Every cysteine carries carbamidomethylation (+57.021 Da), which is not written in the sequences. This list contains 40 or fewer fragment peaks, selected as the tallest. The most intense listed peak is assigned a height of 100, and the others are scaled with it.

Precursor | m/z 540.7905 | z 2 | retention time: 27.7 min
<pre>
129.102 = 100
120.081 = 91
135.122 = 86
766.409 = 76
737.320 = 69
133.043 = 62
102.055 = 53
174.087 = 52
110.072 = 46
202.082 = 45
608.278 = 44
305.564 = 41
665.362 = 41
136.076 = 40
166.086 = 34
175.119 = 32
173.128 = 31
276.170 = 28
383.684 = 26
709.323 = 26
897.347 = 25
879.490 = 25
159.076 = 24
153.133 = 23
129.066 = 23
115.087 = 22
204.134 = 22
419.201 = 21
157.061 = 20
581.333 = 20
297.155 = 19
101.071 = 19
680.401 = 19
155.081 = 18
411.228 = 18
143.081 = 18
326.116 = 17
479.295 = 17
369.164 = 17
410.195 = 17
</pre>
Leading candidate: NSLTGEFKGK
Estimated confidence: 99%
Also possible: nothing close
Modifications: none; Molecular formula: C47H77N13O16; Error: +4.9 ppm; Explained intensity: 38%; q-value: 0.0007; Protein match: Creatine kinase M-type (Ckm, P07310); Taxon: Mus musculus; Observed mass: 1079.566 Da; Specificity: one end was not made by the enzyme
What each peak is: 102.055 -> immonium E, 120.081 -> immonium F, 129.102 -> y1-H2O, 174.087 -> a2, 202.082 -> b2, 204.134 -> y2, 297.155 -> b3-H2O, 479.295 -> y4, 665.362 -> y6, 766.409 -> y7, 879.490 -> y8

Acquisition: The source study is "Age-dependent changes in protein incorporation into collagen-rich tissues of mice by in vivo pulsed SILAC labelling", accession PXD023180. Sample organism: Mus musculus. Proteolysis: trypsin. How were the ions fragmented? By HCD.